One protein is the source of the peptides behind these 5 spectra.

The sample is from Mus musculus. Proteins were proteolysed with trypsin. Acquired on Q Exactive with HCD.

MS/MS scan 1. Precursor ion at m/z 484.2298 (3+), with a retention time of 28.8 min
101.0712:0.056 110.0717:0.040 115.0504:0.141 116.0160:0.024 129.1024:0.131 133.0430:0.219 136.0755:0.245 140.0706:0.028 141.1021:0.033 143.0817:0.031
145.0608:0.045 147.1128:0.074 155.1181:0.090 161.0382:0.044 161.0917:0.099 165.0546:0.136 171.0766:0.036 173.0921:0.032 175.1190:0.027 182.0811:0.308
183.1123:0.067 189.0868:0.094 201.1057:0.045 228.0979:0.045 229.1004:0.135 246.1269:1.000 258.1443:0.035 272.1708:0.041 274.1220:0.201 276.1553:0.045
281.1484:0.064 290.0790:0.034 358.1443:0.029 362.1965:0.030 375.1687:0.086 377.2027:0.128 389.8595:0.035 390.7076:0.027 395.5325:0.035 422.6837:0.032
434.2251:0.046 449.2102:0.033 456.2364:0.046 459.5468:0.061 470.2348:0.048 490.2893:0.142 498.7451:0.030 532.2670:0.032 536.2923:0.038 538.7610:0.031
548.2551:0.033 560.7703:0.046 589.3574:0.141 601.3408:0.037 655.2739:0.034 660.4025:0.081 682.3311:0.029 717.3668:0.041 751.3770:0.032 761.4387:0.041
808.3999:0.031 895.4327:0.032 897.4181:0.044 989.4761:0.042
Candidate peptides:
* C(+57.02)LTSGSQGHK(+114.04)VY	secure
Fragment ions:
101.0712:0.056 [imm. Q] 110.0717:0.040 [imm. H] 115.0504:0.141 [n/a] 116.0160:0.024 [n/a] 129.1024:0.131 [n/a] 133.0430:0.219 [a1] 136.0755:0.245 [imm. Y] 140.0706:0.028 [n/a] 141.1021:0.033 [n/a] 143.0817:0.031 [n/a]
145.0608:0.045 [int SG] 147.1128:0.074 [n/a] 155.1181:0.090 [n/a] 161.0382:0.044 [n/a] 161.0917:0.099 [int TS-CO] 165.0546:0.136 [n/a] 171.0766:0.036 [int TS-H2O] 173.0921:0.032 [n/a] 175.1190:0.027 [n/a] 182.0811:0.308 [y1]
183.1123:0.067 [n/a] 189.0868:0.094 [int TS] 201.1057:0.045 [n/a] 228.0979:0.045 [n/a] 229.1004:0.135 [n/a] 246.1269:1.000 [a2] 258.1443:0.035 [n/a] 272.1708:0.041 [n/a] 274.1220:0.201 [b2] 276.1553:0.045 [n/a]
281.1484:0.064 [y2] 290.0790:0.034 [n/a] 358.1443:0.029 [n/a] 362.1965:0.030 [n/a] 375.1687:0.086 [b3] 377.2027:0.128 [n/a] 389.8595:0.035 [n/a] 390.7076:0.027 [n/a] 395.5325:0.035 [n/a] 422.6837:0.032 [n/a]
434.2251:0.046 [n/a] 449.2102:0.033 [n/a] 456.2364:0.046 [n/a] 459.5468:0.061 [n/a] 470.2348:0.048 [n/a] 490.2893:0.142 [n/a] 498.7451:0.030 [n/a] 532.2670:0.032 [n/a] 536.2923:0.038 [int GHK(+114.04)V] 538.7610:0.031 [y9(2+)]
548.2551:0.033 [n/a] 560.7703:0.046 [n/a] 589.3574:0.141 [n/a] 601.3408:0.037 [n/a] 655.2739:0.034 [n/a] 660.4025:0.081 [n/a] 682.3311:0.029 [n/a] 717.3668:0.041 [y5] 751.3770:0.032 [n/a] 761.4387:0.041 [n/a]
808.3999:0.031 [n/a] 895.4327:0.032 [n/a] 897.4181:0.044 [n/a] 989.4761:0.042 [y8]

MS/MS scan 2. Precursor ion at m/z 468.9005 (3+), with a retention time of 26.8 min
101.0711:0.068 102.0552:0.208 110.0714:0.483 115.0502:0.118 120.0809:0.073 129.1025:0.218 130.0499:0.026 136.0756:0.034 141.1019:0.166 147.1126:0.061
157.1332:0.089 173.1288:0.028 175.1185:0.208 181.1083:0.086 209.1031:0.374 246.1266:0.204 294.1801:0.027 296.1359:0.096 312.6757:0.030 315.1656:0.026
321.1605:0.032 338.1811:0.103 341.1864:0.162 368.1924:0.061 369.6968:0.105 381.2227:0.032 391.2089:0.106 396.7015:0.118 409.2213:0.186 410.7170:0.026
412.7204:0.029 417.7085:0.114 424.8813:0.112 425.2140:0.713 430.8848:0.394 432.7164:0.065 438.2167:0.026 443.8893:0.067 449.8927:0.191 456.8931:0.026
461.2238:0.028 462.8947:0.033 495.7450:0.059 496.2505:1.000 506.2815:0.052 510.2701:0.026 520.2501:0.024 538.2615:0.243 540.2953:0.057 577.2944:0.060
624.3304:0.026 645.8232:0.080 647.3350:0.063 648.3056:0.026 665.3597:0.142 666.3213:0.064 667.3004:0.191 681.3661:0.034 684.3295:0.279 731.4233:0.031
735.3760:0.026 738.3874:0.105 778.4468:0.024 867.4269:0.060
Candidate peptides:
* HASLEEK(+114.04)ASYR	secure
Fragment ions:
101.0711:0.068 [n/a] 102.0552:0.208 [imm. E] 110.0714:0.483 [imm. H] 115.0502:0.118 [n/a] 120.0809:0.073 [n/a] 129.1025:0.218 [n/a] 130.0499:0.026 [n/a] 136.0756:0.034 [imm. Y] 141.1019:0.166 [n/a] 147.1126:0.061 [n/a]
157.1332:0.089 [n/a] 173.1288:0.028 [n/a] 175.1185:0.208 [y1] 181.1083:0.086 [a2] 209.1031:0.374 [b2] 246.1266:0.204 [n/a] 294.1801:0.027 [n/a] 296.1359:0.096 [b3] 312.6757:0.030 [n/a] 315.1656:0.026 [n/a]
321.1605:0.032 [n/a] 338.1811:0.103 [y2] 341.1864:0.162 [n/a] 368.1924:0.061 [n/a] 369.6968:0.105 [y5(2+)] 381.2227:0.032 [a4] 391.2089:0.106 [b4-H2O] 396.7015:0.118 [n/a] 409.2213:0.186 [b4] 410.7170:0.026 [n/a]
412.7204:0.029 [n/a] 417.7085:0.114 [n/a] 424.8813:0.112 [n/a] 425.2140:0.713 [y3] 430.8848:0.394 [n/a] 432.7164:0.065 [n/a] 438.2167:0.026 [n/a] 443.8893:0.067 [n/a] 449.8927:0.191 [n/a] 456.8931:0.026 [n/a]
461.2238:0.028 [n/a] 462.8947:0.033 [prec-H2O(3+)] 495.7450:0.059 [n/a] 496.2505:1.000 [y4] 506.2815:0.052 [n/a] 510.2701:0.026 [a5] 520.2501:0.024 [b5-H2O] 538.2615:0.243 [b5] 540.2953:0.057 [n/a] 577.2944:0.060 [n/a]
624.3304:0.026 [n/a] 645.8232:0.080 [n/a] 647.3350:0.063 [n/a] 648.3056:0.026 [n/a] 665.3597:0.142 [n/a] 666.3213:0.064 [n/a] 667.3004:0.191 [b6] 681.3661:0.034 [n/a] 684.3295:0.279 [n/a] 731.4233:0.031 [n/a]
735.3760:0.026 [n/a] 738.3874:0.105 [y5] 778.4468:0.024 [n/a] 867.4269:0.060 [y6]

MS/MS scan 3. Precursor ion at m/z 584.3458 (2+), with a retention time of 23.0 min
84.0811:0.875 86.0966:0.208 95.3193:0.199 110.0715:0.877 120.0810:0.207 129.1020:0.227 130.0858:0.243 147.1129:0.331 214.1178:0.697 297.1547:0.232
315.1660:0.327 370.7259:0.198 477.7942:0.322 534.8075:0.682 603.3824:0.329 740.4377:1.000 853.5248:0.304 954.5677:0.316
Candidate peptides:
* VNTLHTK(+114.04)LK	secure
Fragment ions:
84.0811:0.875 [imm. K-NH3] 86.0966:0.208 [imm. L/I] 95.3193:0.199 [n/a] 110.0715:0.877 [imm. H] 120.0810:0.207 [n/a] 129.1020:0.227 [y1-H2O] 130.0858:0.243 [y1-NH3] 147.1129:0.331 [y1] 214.1178:0.697 [b2] 297.1547:0.232 [b3-H2O]
315.1660:0.327 [b3] 370.7259:0.198 [y5(2+)] 477.7942:0.322 [y7(2+)] 534.8075:0.682 [y8(2+)] 603.3824:0.329 [y4] 740.4377:1.000 [y5] 853.5248:0.304 [y6] 954.5677:0.316 [y7]

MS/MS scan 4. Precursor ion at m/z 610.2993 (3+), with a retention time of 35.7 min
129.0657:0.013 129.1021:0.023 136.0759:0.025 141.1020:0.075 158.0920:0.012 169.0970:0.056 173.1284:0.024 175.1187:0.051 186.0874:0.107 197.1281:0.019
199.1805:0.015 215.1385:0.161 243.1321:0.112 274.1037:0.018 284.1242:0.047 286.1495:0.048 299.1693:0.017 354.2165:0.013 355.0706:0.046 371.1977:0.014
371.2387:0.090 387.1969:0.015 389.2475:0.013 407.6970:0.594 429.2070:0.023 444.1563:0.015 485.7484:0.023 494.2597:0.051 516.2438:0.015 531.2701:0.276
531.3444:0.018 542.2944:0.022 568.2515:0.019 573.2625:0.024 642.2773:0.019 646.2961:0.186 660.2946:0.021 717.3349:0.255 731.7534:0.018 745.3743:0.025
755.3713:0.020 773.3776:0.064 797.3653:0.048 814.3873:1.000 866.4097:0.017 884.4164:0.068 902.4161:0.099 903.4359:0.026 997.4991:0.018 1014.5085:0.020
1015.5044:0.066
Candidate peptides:
* LEGK(+114.04)SGESLPADC(+57.02)PVR	secure
Fragment ions:
129.0657:0.013 [n/a] 129.1021:0.023 [n/a] 136.0759:0.025 [n/a] 141.1020:0.075 [int PA-CO] 158.0920:0.012 [y1-NH3] 169.0970:0.056 [int PA] 173.1284:0.024 [n/a] 175.1187:0.051 [y1] 186.0874:0.107 [n/a] 197.1281:0.019 [int PV]
199.1805:0.015 [n/a] 215.1385:0.161 [a2] 243.1321:0.112 [b2] 274.1037:0.018 [int SGE] 284.1242:0.047 [int PAD] 286.1495:0.048 [n/a] 299.1693:0.017 [n/a] 354.2165:0.013 [y3-NH3] 355.0706:0.046 [n/a] 371.1977:0.014 [n/a]
371.2387:0.090 [y3] 387.1969:0.015 [int GK(+114.04)S] 389.2475:0.013 [n/a] 407.6970:0.594 [y7(2+)] 429.2070:0.023 [int EGK(+114.04)] 444.1563:0.015 [int PADC(+57.02)] 485.7484:0.023 [n/a] 494.2597:0.051 [n/a] 516.2438:0.015 [int EGK(+114.04)S] 531.2701:0.276 [y4]
531.3444:0.018 [n/a] 542.2944:0.022 [b4] 568.2515:0.019 [n/a] 573.2625:0.024 [n/a] 642.2773:0.019 [n/a] 646.2961:0.186 [y5] 660.2946:0.021 [n/a] 717.3349:0.255 [y6] 731.7534:0.018 [n/a] 745.3743:0.025 [n/a]
755.3713:0.020 [n/a] 773.3776:0.064 [n/a] 797.3653:0.048 [n/a] 814.3873:1.000 [y7] 866.4097:0.017 [n/a] 884.4164:0.068 [b8-H2O] 902.4161:0.099 [b8] 903.4359:0.026 [n/a] 997.4991:0.018 [b9-H2O] 1014.5085:0.020 [y9]
1015.5044:0.066 [b9]

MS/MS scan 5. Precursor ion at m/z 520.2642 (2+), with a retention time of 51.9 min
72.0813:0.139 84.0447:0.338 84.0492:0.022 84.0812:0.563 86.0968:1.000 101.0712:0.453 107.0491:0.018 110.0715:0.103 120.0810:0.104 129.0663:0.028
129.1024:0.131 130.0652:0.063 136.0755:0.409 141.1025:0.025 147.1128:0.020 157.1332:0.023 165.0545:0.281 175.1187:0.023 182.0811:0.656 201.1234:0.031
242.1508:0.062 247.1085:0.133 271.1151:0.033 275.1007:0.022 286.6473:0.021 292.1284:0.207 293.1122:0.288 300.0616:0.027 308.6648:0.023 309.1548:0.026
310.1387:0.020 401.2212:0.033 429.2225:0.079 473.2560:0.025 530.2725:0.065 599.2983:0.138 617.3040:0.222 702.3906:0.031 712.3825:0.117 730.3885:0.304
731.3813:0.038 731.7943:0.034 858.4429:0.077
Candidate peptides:
* K(+114.04)WTSLQY	secure
Fragment ions:
72.0813:0.139 [n/a] 84.0447:0.338 [imm. Q-NH3] 84.0492:0.022 [n/a] 84.0812:0.563 [n/a] 86.0968:1.000 [imm. L/I] 101.0712:0.453 [imm. Q] 107.0491:0.018 [n/a] 110.0715:0.103 [n/a] 120.0810:0.104 [n/a] 129.0663:0.028 [n/a]
129.1024:0.131 [n/a] 130.0652:0.063 [n/a] 136.0755:0.409 [imm. Y] 141.1025:0.025 [n/a] 147.1128:0.020 [n/a] 157.1332:0.023 [n/a] 165.0545:0.281 [n/a] 175.1187:0.023 [n/a] 182.0811:0.656 [y1] 201.1234:0.031 [int SL]
242.1508:0.062 [int LQ] 247.1085:0.133 [n/a] 271.1151:0.033 [n/a] 275.1007:0.022 [n/a] 286.6473:0.021 [n/a] 292.1284:0.207 [y2-H2O] 293.1122:0.288 [y2-NH3] 300.0616:0.027 [n/a] 308.6648:0.023 [n/a] 309.1548:0.026 [b4(2+)]
310.1387:0.020 [y2] 401.2212:0.033 [n/a] 429.2225:0.079 [b2] 473.2560:0.025 [n/a] 530.2725:0.065 [b3] 599.2983:0.138 [b4-H2O] 617.3040:0.222 [b4] 702.3906:0.031 [a5] 712.3825:0.117 [b5-H2O] 730.3885:0.304 [b5]
731.3813:0.038 [n/a] 731.7943:0.034 [n/a] 858.4429:0.077 [b6]

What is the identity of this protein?
E3 ubiquitin-protein ligase RNF213 (Rnf213, E9Q555).